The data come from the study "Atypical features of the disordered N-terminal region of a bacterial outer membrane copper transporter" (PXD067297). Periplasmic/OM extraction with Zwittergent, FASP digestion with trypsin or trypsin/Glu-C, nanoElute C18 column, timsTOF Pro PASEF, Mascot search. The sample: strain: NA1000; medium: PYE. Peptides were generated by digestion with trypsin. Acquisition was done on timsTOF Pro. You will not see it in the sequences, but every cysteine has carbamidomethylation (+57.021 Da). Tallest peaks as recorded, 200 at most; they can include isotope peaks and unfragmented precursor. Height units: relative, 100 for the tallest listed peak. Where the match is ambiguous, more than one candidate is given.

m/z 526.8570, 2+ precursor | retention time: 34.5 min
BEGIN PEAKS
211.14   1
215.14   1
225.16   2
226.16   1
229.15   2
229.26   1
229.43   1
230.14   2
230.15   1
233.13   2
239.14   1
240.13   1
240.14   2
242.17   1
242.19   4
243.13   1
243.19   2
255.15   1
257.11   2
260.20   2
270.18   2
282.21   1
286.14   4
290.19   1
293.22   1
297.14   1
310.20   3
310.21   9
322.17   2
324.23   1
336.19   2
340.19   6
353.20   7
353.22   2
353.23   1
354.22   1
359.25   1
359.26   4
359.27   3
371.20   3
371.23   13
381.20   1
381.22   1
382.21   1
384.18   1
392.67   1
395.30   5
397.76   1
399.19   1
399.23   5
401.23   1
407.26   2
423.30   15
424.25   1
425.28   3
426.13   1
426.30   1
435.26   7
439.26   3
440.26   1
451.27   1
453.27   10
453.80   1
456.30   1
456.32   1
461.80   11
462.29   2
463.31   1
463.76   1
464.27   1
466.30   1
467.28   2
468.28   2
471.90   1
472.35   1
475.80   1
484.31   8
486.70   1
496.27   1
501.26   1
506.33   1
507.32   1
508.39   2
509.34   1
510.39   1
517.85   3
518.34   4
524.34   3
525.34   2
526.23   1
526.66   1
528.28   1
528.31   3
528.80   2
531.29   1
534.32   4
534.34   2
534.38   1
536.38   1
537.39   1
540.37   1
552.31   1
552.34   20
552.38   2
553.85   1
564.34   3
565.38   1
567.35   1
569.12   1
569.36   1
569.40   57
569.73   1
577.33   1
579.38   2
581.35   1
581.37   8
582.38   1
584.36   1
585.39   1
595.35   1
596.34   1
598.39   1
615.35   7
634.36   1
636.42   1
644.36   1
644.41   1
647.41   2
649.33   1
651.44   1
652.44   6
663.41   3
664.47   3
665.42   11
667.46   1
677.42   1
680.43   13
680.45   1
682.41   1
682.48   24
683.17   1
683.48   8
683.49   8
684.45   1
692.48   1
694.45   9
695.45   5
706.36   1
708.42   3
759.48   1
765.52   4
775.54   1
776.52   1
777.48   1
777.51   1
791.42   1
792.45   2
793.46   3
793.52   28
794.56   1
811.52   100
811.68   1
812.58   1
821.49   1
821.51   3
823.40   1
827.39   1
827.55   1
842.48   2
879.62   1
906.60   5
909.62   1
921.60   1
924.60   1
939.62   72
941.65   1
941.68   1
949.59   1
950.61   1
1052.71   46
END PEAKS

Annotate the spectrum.
260.20 (y2 +IK), 359.26 (y3 +V), 472.35 (y4 +L), 569.40 (y5 +P), 682.48 (y6 +L), 811.52 (y7 +E), 939.62 (y8 +K), 242.19 (b2 +LK), 371.23 (b3 +E), 484.31 (b4 +L), 581.37 (b5 +P), 694.45 (b6 +L), 793.52 (b7 +V), 906.60 (b8 +I), 453.80 (b8 2+), 552.38 (y5-NH3), 397.76 (y7-NH3 2+), 921.60 (y8-H2O), 461.80 (y8-NH3 2+), 225.16 (b2-NH3), 353.22 (b3-H2O), 466.30 (b4-H2O), 467.28 (b4-NH3), 564.34 (b5-NH3), 677.42 (b6-NH3), 456.32 (a4), 765.52 (a7), 517.85 (precursor-H2O 2+), 518.34 (precursor-NH3 2+), 1052.71 (precursor), 243.13 (int(EL)), 310.21 (int(PLV)), 322.17 (int(ELP-H2O)), 340.19 (int(ELP)), 423.30 (int(LPLV)), 453.27 (int(ELPL)), 468.28 (int(KELP)), 683.49 (y6 isotope), 695.45 (b6 isotope)

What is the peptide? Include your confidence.
LKELPLVIK, confident, 99%

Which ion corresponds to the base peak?
The ion y7 accounts for m/z 811.52: the last 7 residues (ELPLVIK), charge 1+.

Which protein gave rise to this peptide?
Translation initiation factor IF-2 (infB, Q9AC25), residues 804 to 812.

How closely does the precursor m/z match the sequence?
Referenced to the computed m/z of 526.8575, the error is -1.0 ppm.

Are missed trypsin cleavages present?
Missed cleavage count: 1; located after K2.